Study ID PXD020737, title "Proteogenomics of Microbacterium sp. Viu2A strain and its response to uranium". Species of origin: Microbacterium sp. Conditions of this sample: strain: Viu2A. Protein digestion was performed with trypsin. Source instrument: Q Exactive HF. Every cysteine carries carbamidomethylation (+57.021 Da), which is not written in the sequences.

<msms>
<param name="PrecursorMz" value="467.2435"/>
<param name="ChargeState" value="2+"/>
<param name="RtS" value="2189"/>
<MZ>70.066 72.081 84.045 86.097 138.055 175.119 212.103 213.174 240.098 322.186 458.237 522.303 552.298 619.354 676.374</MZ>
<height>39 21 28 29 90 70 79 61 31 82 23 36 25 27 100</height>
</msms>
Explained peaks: 175.119 y1 +R | 322.186 y2 +F | 522.303 y4 +TV | 619.354 y5 +P | 676.374 y6 +G | 240.098 b2-H2O | 458.237 p-H2O(2+) | 70.066 imm P | 72.081 imm V | 84.045 imm E-H2O
Potential peptides:
* QEGPTVFR (near certain)
PTMs: none; Formula: C41H64N12O13; Calculated monoisotopic mass: 932.4716 Da; Bond coverage: 5 of 7